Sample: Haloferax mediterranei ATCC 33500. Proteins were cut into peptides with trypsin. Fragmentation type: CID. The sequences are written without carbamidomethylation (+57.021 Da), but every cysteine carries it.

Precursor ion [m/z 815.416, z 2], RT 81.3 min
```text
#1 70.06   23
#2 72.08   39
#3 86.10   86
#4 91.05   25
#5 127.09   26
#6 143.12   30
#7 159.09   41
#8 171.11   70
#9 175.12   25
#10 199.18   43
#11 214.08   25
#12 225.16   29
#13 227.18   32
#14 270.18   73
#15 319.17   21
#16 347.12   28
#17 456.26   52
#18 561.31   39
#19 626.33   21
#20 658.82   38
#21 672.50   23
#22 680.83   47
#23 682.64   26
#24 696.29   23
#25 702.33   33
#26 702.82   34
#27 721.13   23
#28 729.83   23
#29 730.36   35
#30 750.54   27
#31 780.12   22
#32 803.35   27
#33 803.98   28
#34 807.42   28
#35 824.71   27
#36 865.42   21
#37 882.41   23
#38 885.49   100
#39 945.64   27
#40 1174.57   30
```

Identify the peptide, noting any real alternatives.
1. AVVWCEPVQTWVR (confidence 0.99)

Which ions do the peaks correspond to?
[(70.06, "imm P"), (72.08, "imm V"), (143.12, "a2"), (159.09, "imm W"), (171.11, "b2"), (175.12, "y1"), (270.18, "b3"), (456.26, "b4"), (561.31, "y4"), (680.83, "y10(2+)"), (730.36, "y11(2+)"), (885.49, "y7"), (1174.57, "y9")]

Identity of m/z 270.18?
m/z 270.18 represents b3, namely the first 3 residues (AVV), charge 1+.

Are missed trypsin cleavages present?
It has none.